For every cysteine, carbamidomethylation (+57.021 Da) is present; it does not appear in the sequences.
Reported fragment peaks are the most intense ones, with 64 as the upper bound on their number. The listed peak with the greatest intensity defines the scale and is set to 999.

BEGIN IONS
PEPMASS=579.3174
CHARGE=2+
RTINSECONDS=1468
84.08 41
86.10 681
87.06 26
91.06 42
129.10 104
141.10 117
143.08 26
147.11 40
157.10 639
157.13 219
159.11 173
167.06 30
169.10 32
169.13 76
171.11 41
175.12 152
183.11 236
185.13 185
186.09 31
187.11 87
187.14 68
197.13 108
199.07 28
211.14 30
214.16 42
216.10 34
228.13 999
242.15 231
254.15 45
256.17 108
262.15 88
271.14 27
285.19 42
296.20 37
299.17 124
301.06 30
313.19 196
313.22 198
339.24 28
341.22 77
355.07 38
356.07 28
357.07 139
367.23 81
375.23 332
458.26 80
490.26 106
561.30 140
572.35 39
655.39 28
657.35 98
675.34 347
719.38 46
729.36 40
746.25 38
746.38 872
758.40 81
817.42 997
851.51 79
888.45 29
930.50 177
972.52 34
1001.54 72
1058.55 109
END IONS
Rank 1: VGALAANADLSR - 99%
Modifications: none
Chemical formula: C48H84N16O17
Monoisotopic mass: 1156.6200 Da
Backbone bonds with an ion: 11 of 11
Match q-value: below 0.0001
Protein: ATP-dependent protease ATPase subunit HslU (hslU, B8GW06)
Position in protein: 416-427
Taxon: Caulobacter vibrioides
Precursor neutral mass: 1156.620 Da
Fragment assignments:
mz,ion
86.10,L/I immonium
87.06,N immonium
129.10,a2
143.08,internal-AA
157.10,b2
157.13,internal-AL-CO
175.12,y1
185.13,internal-AL
186.09,internal-AN
228.13,b3
242.15,internal-GAL
256.17,internal-ALA
262.15,y2
313.19,internal-GALA
313.22,a4
341.22,b4
375.23,y3
490.26,y4
561.30,y5
675.34,y6
746.38,y7
817.42,y8
930.50,y9
1001.54,y10
1058.55,y11

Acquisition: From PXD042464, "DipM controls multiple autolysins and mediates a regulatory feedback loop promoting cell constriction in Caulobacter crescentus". This sample is of Caulobacter vibrioides origin. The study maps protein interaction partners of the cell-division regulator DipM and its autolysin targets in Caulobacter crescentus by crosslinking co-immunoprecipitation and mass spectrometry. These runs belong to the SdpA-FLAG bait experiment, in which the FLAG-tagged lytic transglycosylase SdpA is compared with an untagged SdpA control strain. Formaldehyde-crosslinked cells grown in M2G with xylose were lysed (French press, Triton X-100), anti-FLAG magnetic bead pull-down, on-bead trypsin digestion, C18 cleanup, LC-MS/MS on Q Exactive Plus. Proteolysis: trypsin. MS/MS on Q Exactive Plus, fragmentation by HCD.